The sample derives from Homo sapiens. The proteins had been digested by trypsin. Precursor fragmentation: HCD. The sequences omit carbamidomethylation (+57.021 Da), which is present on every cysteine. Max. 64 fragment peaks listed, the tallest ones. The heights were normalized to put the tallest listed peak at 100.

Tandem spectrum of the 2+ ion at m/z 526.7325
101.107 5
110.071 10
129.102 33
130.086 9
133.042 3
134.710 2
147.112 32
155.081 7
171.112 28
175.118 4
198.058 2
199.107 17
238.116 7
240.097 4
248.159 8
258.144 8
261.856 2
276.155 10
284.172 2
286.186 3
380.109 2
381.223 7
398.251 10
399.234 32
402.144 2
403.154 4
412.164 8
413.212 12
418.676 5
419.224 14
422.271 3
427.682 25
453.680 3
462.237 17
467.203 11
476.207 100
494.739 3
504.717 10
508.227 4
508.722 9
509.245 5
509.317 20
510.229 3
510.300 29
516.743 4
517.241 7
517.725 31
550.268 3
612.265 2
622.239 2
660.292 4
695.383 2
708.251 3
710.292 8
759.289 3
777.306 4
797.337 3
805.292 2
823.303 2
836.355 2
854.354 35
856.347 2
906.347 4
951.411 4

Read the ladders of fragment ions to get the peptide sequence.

Converting the precursor at m/z 526.7325 (2+) to neutral mass gives 1051.450 Da.

y-ion ladder, read starting at the C-terminus, from H2O plus a proton (19.018):
y1 147.112: +128.094 = K
y2 276.155: +129.043 = E
y3 413.212: +137.057 = H
y4 550.268: +137.056 = H
y5 710.292: +160.024 = C(+57.02)
y6 797.337: +87.045 = S
y7 854.354: +57.017 = G
y8 951.411: +97.057 = P
Whole peptide (MH+) minus the last y ion: 101.05 = T

Here is the b series, read from the N-terminus and starting from a proton (1.007):
b2 199.107: +198.100 = a gap consistent with P + T
b 777.306: +578.199 = an unassigned stretch
b 906.347: +129.041 = E
MH+ - H2O - last b ion: 128.10 = K

TPGSCHHEK, calculated mass 1051.451 Da, is the peptide that was matched.

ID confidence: secure, 99%
Marked peaks:
- Imm-K, 101.107
- Imm-H, 110.071
- y1-H2O, 129.102
- y1-NH3, 130.086
- Imm-C(cam), 133.042
- y1, 147.112
- int PG, 155.081
- a2, 171.112
- b2, 199.107
- b3-H2O, 238.116
- y2-H2O, 258.144
- y2, 276.155
- int PGSC, 402.144
- y3, 413.212
- y7-H2O^2, 418.676
- y7^2, 427.682
- b8^2, 453.680
- y8-H2O^2, 467.203
- y8^2, 476.207
- p-H2O^2, 517.725
- y4, 550.268
- b6-H2O, 622.239
- y5, 710.292
- b7-H2O, 759.289
- b7, 777.306
- y6, 797.337
- y7-H2O, 836.355
- y7, 854.354
- b8, 906.347
- y8, 951.411